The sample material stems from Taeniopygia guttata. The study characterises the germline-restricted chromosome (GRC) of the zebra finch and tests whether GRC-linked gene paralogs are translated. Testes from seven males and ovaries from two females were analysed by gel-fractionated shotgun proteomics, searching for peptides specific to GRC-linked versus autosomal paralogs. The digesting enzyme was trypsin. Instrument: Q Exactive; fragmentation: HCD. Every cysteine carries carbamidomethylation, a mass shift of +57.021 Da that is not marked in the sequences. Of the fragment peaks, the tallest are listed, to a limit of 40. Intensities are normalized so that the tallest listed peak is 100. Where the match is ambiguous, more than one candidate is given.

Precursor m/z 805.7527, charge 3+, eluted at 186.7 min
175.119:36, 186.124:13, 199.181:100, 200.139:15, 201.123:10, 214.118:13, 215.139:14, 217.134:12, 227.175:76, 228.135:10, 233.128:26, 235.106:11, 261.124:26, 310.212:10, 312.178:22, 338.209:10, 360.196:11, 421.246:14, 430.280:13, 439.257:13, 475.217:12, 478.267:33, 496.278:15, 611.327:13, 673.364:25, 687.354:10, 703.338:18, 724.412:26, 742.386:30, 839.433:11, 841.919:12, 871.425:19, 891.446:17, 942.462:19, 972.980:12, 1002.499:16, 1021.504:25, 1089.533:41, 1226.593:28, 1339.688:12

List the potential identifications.
1. LIFPYVDLDLHSYDLGIEHR (very high)

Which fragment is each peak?
y1 = 175.119 | a2 = 199.181 | b2 = 227.175 | int(PY-CO) = 233.128 | int(PY) = 261.124 | y2 = 312.178 | int(PYVD) = 475.217 | y5 = 611.327 | y6 = 724.412 | y7 = 839.433 | y14++ = 841.919 | y15++ = 891.446 | y16++ = 972.980 | y8 = 1002.499 | y17++ = 1021.504 | y9 = 1089.533 | y10 = 1226.593 | y11 = 1339.688

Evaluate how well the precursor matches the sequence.
Since the calculated m/z is 805.7496, the error works out to +3.8 ppm.

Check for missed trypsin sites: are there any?
No missed cleavages.

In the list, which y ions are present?
y1, y2, y5, y6, y7, y8, y9, y10, y11, y14, y15, y16 and y17.

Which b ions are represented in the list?
b2.